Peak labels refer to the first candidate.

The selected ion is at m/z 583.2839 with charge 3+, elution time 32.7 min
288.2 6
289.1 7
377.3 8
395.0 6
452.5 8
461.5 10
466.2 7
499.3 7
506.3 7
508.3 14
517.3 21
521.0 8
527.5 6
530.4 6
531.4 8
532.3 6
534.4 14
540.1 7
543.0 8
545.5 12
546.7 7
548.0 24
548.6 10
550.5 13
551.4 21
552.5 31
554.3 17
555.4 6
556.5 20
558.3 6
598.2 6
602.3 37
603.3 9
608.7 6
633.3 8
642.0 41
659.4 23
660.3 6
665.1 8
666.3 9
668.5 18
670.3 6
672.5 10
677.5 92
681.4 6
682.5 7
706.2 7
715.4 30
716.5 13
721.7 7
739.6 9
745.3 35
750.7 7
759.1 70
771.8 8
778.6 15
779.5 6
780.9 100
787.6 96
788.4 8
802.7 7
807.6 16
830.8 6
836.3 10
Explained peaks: y_2 at 288.2; y_4 at 545.5; y_5 at 602.3; y_6 at 715.4; y_9^2 at 534.4; y_11^2 at 642.0; y_12^2 at 677.5; y_13^2 at 759.1; b_4 at 466.2; b_6 at 681.4; b_9^2 at 517.3; b_12^2 at 666.3; b_14^2 at 787.6; y_12-H2O^2 at 668.5; b_9-H2O^2 at 508.3; b_14-H2O^2 at 778.6; y_5 M+1 at 603.3; y_6 M+1 at 716.5
Rank 1: [Carbamidomethyl]-SSYASQHSQLGQELR (likely, 65%)

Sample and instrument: Species listed for the study: Mus musculus and Rattus norvegicus. Digest: trypsin. Expect fragment mass errors of up to 0.5 m/z.